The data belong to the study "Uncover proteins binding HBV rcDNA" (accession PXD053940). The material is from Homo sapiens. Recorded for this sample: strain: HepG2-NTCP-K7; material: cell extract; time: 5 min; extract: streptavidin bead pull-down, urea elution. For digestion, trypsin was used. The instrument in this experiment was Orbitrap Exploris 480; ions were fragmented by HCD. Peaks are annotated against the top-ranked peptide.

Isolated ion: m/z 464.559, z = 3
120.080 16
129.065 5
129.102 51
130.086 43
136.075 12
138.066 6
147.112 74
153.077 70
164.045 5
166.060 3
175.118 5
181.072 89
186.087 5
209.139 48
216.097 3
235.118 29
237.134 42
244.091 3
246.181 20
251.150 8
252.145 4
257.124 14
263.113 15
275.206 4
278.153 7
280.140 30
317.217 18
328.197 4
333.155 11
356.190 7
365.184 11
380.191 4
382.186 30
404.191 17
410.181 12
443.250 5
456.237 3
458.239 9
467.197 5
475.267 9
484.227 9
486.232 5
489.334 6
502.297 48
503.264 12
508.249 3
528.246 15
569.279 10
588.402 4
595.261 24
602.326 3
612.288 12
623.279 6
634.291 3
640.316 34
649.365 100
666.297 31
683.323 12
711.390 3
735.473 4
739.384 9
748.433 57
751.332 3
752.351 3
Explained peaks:
- y1+ +K, 147.112
- y2+ +M, 278.153
- y3+ +S, 365.184
- y4+ +Y, 528.246
- b2+ +IH, 251.150
- b3+ +E, 380.191
- b4+ +Q, 508.249
- b5+ +D, 623.279
- b6+ +Q, 751.332
- y1-H2O+, 129.102
- y1-NH3+, 130.086
- Imm-Y, 136.075
Candidates, best first: {"IHEQDQLYSMK": 0.99}
Elemental formula: C60H94N16O20S; Bond coverage: 9 of 10; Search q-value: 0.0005; Source protein: Paternally-expressed gene 3 protein (PEG3, Q9GZU2); Measured neutral mass: 1390.655 Da; Order not shown by the fragments: I1-H2